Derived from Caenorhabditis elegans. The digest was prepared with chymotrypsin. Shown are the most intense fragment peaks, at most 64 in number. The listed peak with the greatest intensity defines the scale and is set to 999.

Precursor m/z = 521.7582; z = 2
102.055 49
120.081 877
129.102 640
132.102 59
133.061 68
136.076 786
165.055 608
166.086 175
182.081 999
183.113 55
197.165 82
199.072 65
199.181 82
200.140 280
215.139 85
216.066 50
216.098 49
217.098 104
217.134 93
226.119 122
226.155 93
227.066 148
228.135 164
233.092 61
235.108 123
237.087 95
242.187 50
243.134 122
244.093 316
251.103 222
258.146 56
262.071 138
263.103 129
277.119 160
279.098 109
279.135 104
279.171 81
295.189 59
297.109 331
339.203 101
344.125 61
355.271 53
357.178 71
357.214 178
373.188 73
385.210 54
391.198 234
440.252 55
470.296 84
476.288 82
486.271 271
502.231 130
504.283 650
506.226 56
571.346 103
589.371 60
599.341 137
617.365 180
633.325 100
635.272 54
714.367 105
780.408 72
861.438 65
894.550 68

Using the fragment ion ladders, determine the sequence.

Taking the precursor at m/z 521.7582 with its charge of 2+, we get a neutral mass of 1041.502 Da.

y ions: C-terminus first, starting mass water plus a proton (19.018):
y1 182.081: +163.063 = Y
y2 297.109: +115.028 = D
y 780.408: +483.299 = a gap of unknown composition
From: last y ion; to: whole peptide (MH+); difference: 262.10 = a gap that could be D + F

Starting from a proton (1.007), the b series reads from the N-terminus:
b2 263.103: +262.096 = a gap that could be D + F, or M + M
b3 391.198: +128.095 = K
b4 504.283: +113.085 = L/I
b5 617.365: +113.082 = L/I
b7 861.438: +244.073 = a gap that could be D + E, or M(+15.99) + P
Mass difference, last b ion to MH+ minus H2O: 163.06 = Y

Between the cleavages of b 617.365 and y 297.109, by the precursor mass: 129.04 = E

So far the sequence reads <262.096>KLLEDY, with masses in place of the unread parts. Read L as L or I.

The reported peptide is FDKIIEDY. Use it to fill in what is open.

262.096 Da is FD, whose residues add up to 262.095.
The whole peptide comes to 1041.502 Da, against 1041.502 measured.

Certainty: near certain, 99%
Peak identities: immonium E = 102.055, immonium F = 120.081, immonium Y = 136.076, y1 = 182.081, int(IE-CO) = 215.139, a2 = 235.108, int(KI) = 242.187, int(IE) = 243.134, b2 = 263.103, y2-H2O = 279.098, y2 = 297.109, int(KII) = 355.271, int(DKI) = 357.214, b3-H2O = 373.188, b3 = 391.198, int(DKII) = 470.296, a4 = 476.288, b4-H2O = 486.271, b4 = 504.283, a5 = 589.371, b5 = 617.365, y6 = 780.408, b7 = 861.438